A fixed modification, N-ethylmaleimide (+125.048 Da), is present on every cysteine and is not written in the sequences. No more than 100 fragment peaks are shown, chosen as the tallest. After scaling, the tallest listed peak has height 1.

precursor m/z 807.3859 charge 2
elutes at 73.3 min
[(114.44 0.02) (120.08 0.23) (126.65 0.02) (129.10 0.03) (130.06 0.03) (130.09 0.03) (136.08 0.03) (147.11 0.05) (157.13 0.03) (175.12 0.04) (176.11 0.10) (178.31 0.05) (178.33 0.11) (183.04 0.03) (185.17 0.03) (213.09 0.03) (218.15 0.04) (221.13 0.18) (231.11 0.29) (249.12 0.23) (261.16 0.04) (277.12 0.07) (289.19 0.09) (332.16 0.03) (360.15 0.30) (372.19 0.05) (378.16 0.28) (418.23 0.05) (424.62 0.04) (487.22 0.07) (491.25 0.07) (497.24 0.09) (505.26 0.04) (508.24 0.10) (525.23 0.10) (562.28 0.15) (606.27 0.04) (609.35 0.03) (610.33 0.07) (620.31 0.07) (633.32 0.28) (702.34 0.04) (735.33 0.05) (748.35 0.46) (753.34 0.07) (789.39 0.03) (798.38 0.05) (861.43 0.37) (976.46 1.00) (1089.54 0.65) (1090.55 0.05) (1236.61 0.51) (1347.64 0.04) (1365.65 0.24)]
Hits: {"FTEFLDLDAGSEAAK": "99%"}
Calculated monoisotopic mass: 1612.7621 Da; Intensity explained: 85%; Bonds covered: 13 of 14; Precursor neutral mass: 1612.757 Da
Fragment assignments:
147.11: y1+
218.15: y2+
289.19: y3+
418.23: y4+
505.26: y5+
562.28: y6+
633.32: y7+
748.35: y8+
861.43: y9+
976.46: y10+
1089.54: y11+
1236.61: y12+
1365.65: y13+
249.12: b2+
378.16: b3+
525.23: b4+
753.34: b6+
129.10: y1-H2O+
130.09: y1-NH3+
1347.64: y13-H2O+
231.11: b2-H2O+
360.15: b3-H2O+
620.31: b5-H2O+
735.33: b6-H2O+
221.13: a2+
497.24: a4+
798.38: prec-H2O++
261.16: internal FL
277.12: internal EF
491.25: internal TEFL
120.08: immonium F

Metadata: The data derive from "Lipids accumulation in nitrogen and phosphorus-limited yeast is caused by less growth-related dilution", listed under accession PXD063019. The study's record names Yarrowia lipolytica and Rhodotorula toruloides. Conditions of this sample: strain: IFO0880; material: cells; method: label-free data-dependent acquisition, Orbitrap Fusion Lumos. Proteins were cut into peptides with trypsin. Fragmentation used: HCD.